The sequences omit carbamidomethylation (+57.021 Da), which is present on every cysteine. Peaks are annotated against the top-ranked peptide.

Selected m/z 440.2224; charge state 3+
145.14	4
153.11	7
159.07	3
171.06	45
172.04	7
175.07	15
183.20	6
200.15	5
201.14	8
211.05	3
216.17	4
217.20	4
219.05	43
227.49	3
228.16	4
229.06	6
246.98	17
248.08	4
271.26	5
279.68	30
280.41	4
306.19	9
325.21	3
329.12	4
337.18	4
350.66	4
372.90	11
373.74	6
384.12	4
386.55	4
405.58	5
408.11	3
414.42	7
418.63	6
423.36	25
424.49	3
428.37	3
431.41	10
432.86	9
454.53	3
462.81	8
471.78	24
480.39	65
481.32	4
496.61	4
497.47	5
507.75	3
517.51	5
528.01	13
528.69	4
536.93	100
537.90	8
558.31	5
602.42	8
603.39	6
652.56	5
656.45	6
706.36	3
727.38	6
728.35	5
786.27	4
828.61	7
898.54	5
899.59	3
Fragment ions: {"y(1)": 175.07, "y(4)": 558.31, "y(5)²⁺": 337.18, "y(6)²⁺": 372.90, "y(7)²⁺": 423.36, "y(8)²⁺": 480.39, "y(9)²⁺": 536.93, "y(10)²⁺": 602.42, "b(2)": 246.98, "y(9)-H2O²⁺": 528.01, "a(2)": 219.05}
Candidate peptides: {"DMLNTADNIRR": "99%"}
Chemical formula: C52H91N19O19S | Precursor error: -0.4 ppm | Taxon: Methylorubrum extorquens | Neutral mass: 1317.645 Da

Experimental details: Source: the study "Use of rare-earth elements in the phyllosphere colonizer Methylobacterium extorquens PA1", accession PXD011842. The sample was obtained from Methylorubrum extorquens PA1. The sample: strain: PA1; material: bacterial cells; setting: in planta (Arabidopsis thaliana phyllosphere). enzyme=trypsin. Run on Orbitrap Fusion, fragmented with HCD. Fragment m/z values are accurate only to about 0.5.